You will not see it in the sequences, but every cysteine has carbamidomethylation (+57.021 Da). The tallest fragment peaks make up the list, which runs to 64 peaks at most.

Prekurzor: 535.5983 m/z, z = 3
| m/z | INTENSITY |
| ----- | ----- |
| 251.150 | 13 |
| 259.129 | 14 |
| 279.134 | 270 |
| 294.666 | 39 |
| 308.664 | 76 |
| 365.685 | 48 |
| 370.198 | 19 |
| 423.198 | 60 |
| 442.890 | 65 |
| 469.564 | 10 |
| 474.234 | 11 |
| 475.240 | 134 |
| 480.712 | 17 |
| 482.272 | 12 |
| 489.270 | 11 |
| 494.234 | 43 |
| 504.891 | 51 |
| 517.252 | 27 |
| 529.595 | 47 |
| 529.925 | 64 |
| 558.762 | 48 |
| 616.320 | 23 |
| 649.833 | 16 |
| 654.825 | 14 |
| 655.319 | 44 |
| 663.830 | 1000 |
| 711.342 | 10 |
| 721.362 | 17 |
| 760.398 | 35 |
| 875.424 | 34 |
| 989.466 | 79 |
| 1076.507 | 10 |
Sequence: HLHEVNDDRPLPY
Confidence: 99%
Runners-up: none found
Chemical formula: C71H105N21O22; Calculated mass: 1603.7743 Da; Error: -0.8 ppm; Matched intensity: 83%; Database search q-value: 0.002; Neutral mass: 1603.773 Da; Specificity: one end was not made by the enzyme
Explained peaks: 251.15 [b2] | 259.13 [b4^2+] | 279.13 [y2] | 308.66 [b5^2+] | 365.69 [b6^2+] | 370.20 [b3-H2O] | 423.20 [b7^2+] | 480.71 [b8^2+] | 482.27 [int. DRPL] | 489.27 [y4] | 517.25 [b4] | 529.60 [p-H2O^3+] | 529.93 [p-NH3^3+] | 558.76 [b9^2+] | 616.32 [b5] | 654.83 [b11-H2O^2+] | 655.32 [b11-NH3^2+] | 663.83 [b11^2+] | 760.40 [y6] | 875.42 [y7] | 989.47 [y8]

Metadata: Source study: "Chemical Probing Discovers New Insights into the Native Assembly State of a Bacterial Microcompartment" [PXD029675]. Derived from Salmonella enterica subsp. enterica serovar Typhimurium str. LT2. Recorded for this sample: strain: LT2; treatment: DSSO cross-linker. Peptides were generated by digestion with trypsin. Peptides were fragmented with CID and the spectra were recorded on Orbitrap Fusion Lumos.